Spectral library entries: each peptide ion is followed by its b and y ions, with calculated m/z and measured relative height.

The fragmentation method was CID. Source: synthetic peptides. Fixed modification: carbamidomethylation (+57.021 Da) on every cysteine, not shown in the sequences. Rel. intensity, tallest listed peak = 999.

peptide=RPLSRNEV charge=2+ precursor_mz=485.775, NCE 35
254.16 ... 49 [b2+]
305.69 ... 122 [b5++]
362.71 ... 122 [b6++]
367.25 ... 49 [b3+]
407.72 ... 390 [y7++]
427.24 ... 999 [b7++]
454.28 ... 73 [b4+]
604.30 ... 49 [y5+]
717.39 ... 73 [y6+]
814.44 ... 341 [y7+]

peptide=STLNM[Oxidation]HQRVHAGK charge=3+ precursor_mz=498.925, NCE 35
147.11 ... 20 [y1+]
189.09 ... 80 [b2+]
204.13 ... 20 [y2+]
256.15 ... 10 [y5++]
275.17 ... 50 [y3+]
334.20 ... 40 [y6++]
350.66 ... 40 [b6++]
398.23 ... 110 [y7++]
412.23 ... 50 [y4+]
414.69 ... 80 [b7++]
416.21 ... 40 [b4+]
466.76 ... 120 [y8++]
492.74 ... 340 [b8++]
511.30 ... 20 [y5+]
540.28 ... 100 [y9++]
542.27 ... 30 [b9++]
563.25 ... 30 [b5+]
597.30 ... 599 [y10++]
610.80 ... 220 [b10++]
646.32 ... 160 [b11++]
653.84 ... 999 [y11++]
667.40 ... 30 [y6+]
674.83 ... 190 [b12++]
700.31 ... 50 [b6+]
704.37 ... 70 [y12++]
828.37 ... 20 [b7+]

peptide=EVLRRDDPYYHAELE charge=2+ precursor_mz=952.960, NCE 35
498.30 ... 40 [b4+]
598.28 ... 60 [y5+]
654.40 ... 180 [b5+]
722.85 ... 40 [b11++]
758.37 ... 40 [b12++]
761.35 ... 220 [y6+]
769.43 ... 240 [b6+]
782.36 ... 20 [y12++]
822.89 ... 240 [b13++]
838.90 ... 10 [y13++]
879.43 ... 150 [b14++]
884.46 ... 709 [b7+]
888.44 ... 200 [y14++]
924.41 ... 40 [y7+]
1021.46 ... 999 [y8+]
1136.49 ... 130 [y9+]
1144.57 ... 10 [b9+]
1307.64 ... 20 [b10+]

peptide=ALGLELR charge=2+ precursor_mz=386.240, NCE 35
175.12 ... 20 [y1+]
185.13 ... 430 [b2+]
242.15 ... 60 [b3+]
288.20 ... 50 [y2+]
294.18 ... 20 [y5++]
350.72 ... 70 [y6++]
355.23 ... 100 [b4+]
417.25 ... 190 [y3+]
484.28 ... 30 [b5+]
530.33 ... 60 [y4+]
587.35 ... 999 [y5+]
597.36 ... 10 [b6+]

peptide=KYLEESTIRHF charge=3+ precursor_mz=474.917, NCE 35
166.09 ... 230 [y1+]
230.13 ... 10 [y3++]
267.65 ... 20 [b4++]
286.67 ... 70 [y4++]
292.17 ... 30 [b2+]
303.15 ... 80 [y2+]
332.17 ... 20 [b5++]
337.19 ... 70 [y5++]
375.69 ... 40 [b6++]
380.71 ... 330 [y6++]
405.25 ... 60 [b3+]
426.21 ... 90 [b7++]
445.23 ... 180 [y7++]
459.25 ... 270 [y3+]
509.75 ... 130 [y8++]
534.29 ... 50 [b4+]
560.80 ... 80 [b9++]
566.29 ... 729 [y9++]
572.33 ... 190 [y4+]
629.33 ... 260 [b10++]
647.82 ... 999 [y10++]
663.33 ... 80 [b5+]
673.38 ... 150 [y5+]
750.37 ... 50 [b6+]
760.41 ... 70 [y6+]
851.41 ... 20 [b7+]
889.45 ... 60 [y7+]
1018.50 ... 30 [y8+]

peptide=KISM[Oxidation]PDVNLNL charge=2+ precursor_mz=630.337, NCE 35
242.19 ... 30 [b2+]
246.14 ... 180 [y2+]
329.22 ... 20 [b3+]
359.23 ... 40 [y3+]
394.20 ... 20 [b7++]
473.27 ... 150 [y4+]
476.25 ... 450 [b4+]
507.77 ... 200 [b9++]
564.79 ... 999 [b10++]
572.34 ... 70 [y5+]
573.31 ... 110 [b5+]
687.37 ... 40 [y6+]
688.33 ... 60 [b6+]
784.42 ... 250 [y7+]
787.40 ... 350 [b7+]
901.44 ... 170 [b8+]
931.46 ... 40 [y8+]
1014.53 ... 619 [b9+]
1018.49 ... 20 [y9+]
1128.57 ... 20 [b10+]
1131.57 ... 30 [y10+]

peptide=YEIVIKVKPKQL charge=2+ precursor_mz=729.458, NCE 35
260.16 ... 70 [y2+]
293.11 ... 480 [b2+]
356.74 ... 20 [y6++]
388.26 ... 60 [y3+]
406.20 ... 509 [b3+]
420.79 ... 50 [y7++]
423.26 ... 20 [b7++]
477.33 ... 210 [y8++]
485.31 ... 589 [y4+]
487.31 ... 60 [b8++]
505.27 ... 440 [b4+]
526.86 ... 210 [y9++]
535.83 ... 30 [b9++]
583.41 ... 999 [y10++]
599.88 ... 370 [b10++]
613.40 ... 519 [y5+]
618.35 ... 200 [b5+]
647.93 ... 80 [y11++]
663.91 ... 569 [b11++]
712.47 ... 809 [y6+]
746.44 ... 70 [b6+]
840.57 ... 789 [y7+]
845.51 ... 669 [b7+]
953.65 ... 769 [y8+]
973.61 ... 350 [b8+]
1052.72 ... 350 [y9+]
1070.66 ... 20 [b9+]
1165.80 ... 110 [y10+]
1198.76 ... 200 [b10+]

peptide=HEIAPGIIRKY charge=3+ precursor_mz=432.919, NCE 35
182.08 ... 110 [y1+]
267.11 ... 350 [b2+]
274.64 ... 30 [b5++]
290.18 ... 210 [y4++]
303.16 ... 20 [b6++]
310.18 ... 50 [y2+]
346.73 ... 140 [y5++]
359.70 ... 10 [b7++]
375.24 ... 20 [y6++]
380.19 ... 150 [b3+]
416.24 ... 40 [b8++]
423.76 ... 959 [y7++]
451.23 ... 519 [b4+]
459.28 ... 170 [y8++]
466.28 ... 190 [y3+]
494.29 ... 100 [b9++]
515.82 ... 669 [y9++]
558.34 ... 320 [b10++]
579.36 ... 709 [y4+]
580.35 ... 999 [y10++]
605.30 ... 589 [b6+]
692.45 ... 60 [y5+]
718.39 ... 120 [b7+]
749.47 ... 210 [y6+]
846.52 ... 130 [y7+]
917.56 ... 20 [y8+]

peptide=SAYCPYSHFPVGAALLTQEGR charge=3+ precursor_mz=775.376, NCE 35
232.14 ... 60 [y2+]
295.65 ... 10 [y5++]
322.14 ... 30 [b3+]
352.19 ... 20 [y6++]
361.18 ... 150 [y3+]
408.73 ... 20 [y7++]
444.25 ... 40 [y8++]
479.77 ... 40 [y9++]
482.17 ... 80 [b4+]
483.69 ... 40 [b8++]
489.24 ... 390 [y4+]
508.28 ... 30 [y10++]
557.81 ... 70 [y11++]
579.22 ... 60 [b5+]
590.29 ... 819 [y5+]
605.75 ... 60 [b10++]
606.34 ... 110 [y12++]
655.29 ... 170 [b11++]
679.88 ... 70 [y13++]
683.80 ... 190 [b12++]
703.37 ... 719 [y6+]
719.32 ... 460 [b13++]
742.29 ... 180 [b6+]
748.40 ... 180 [y14++]
754.84 ... 699 [b14++]
791.92 ... 40 [y15++]
811.38 ... 729 [b15++]
816.46 ... 390 [y7+]
829.32 ... 40 [b7+]
867.92 ... 999 [b16++]
873.45 ... 50 [y16++]
887.49 ... 140 [y8+]
918.44 ... 649 [b17++]
921.98 ... 140 [y17++]
958.53 ... 40 [y9+]
966.38 ... 80 [b8+]
982.47 ... 430 [b18++]
1015.55 ... 180 [y10+]
1046.99 ... 140 [b19++]
1075.50 ... 150 [b20++]
1083.53 ... 90 [y19++]
1113.45 ... 80 [b9+]
1114.62 ... 60 [y11+]
1119.04 ... 40 [y20++]
1210.50 ... 20 [b10+]
1211.67 ... 20 [y12+]
1309.57 ... 30 [b11+]
1437.63 ... 20 [b13+]
1508.66 ... 10 [b14+]

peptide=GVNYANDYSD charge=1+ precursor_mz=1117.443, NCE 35
434.20 ... 20 [b4+]
505.24 ... 70 [b5+]
613.21 ... 80 [y5+]
619.28 ... 70 [b6+]
684.25 ... 130 [y6+]
734.31 ... 200 [b7+]
847.31 ... 250 [y7+]
897.37 ... 999 [b8+]
961.35 ... 320 [y8+]
984.41 ... 529 [b9+]

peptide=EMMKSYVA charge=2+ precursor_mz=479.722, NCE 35
189.12 ... 608 [y2+]
261.09 ... 174 [b2+]
304.13 ... 43 [b5++]
349.68 ... 348 [y6++]
352.19 ... 87 [y3+]
385.66 ... 130 [b6++]
392.13 ... 87 [b3+]
415.20 ... 130 [y7++]
435.20 ... 999 [b7++]
439.22 ... 695 [y4+]
520.23 ... 43 [b4+]
567.31 ... 782 [y5+]
698.35 ... 565 [y6+]
770.32 ... 174 [b6+]
829.39 ... 261 [y7+]
869.39 ... 391 [b7+]

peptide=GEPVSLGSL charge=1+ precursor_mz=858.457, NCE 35
276.16 ... 10 [y3+]
284.12 ... 20 [b3+]
383.19 ... 20 [b4+]
389.24 ... 10 [y4+]
470.22 ... 80 [b5+]
476.27 ... 170 [y5+]
583.31 ... 390 [b6+]
640.33 ... 250 [b7+]
672.39 ... 999 [y7+]
727.36 ... 430 [b8+]

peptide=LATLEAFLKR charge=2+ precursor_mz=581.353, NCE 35
175.12 ... 50 [y1+]
185.13 ... 30 [b2+]
286.18 ... 110 [b3+]
303.21 ... 60 [y2+]
382.23 ... 60 [y6++]
399.26 ... 30 [b4+]
416.30 ... 120 [y3+]
438.77 ... 150 [y7++]
489.29 ... 999 [y8++]
494.30 ... 30 [b9++]
524.81 ... 430 [y9++]
528.30 ... 60 [b5+]
563.37 ... 490 [y4+]
599.34 ... 30 [b6+]
634.40 ... 539 [y5+]
746.41 ... 60 [b7+]
763.45 ... 659 [y6+]
859.49 ... 40 [b8+]
876.53 ... 230 [y7+]
977.58 ... 240 [y8+]
987.59 ... 30 [b9+]
1048.61 ... 30 [y9+]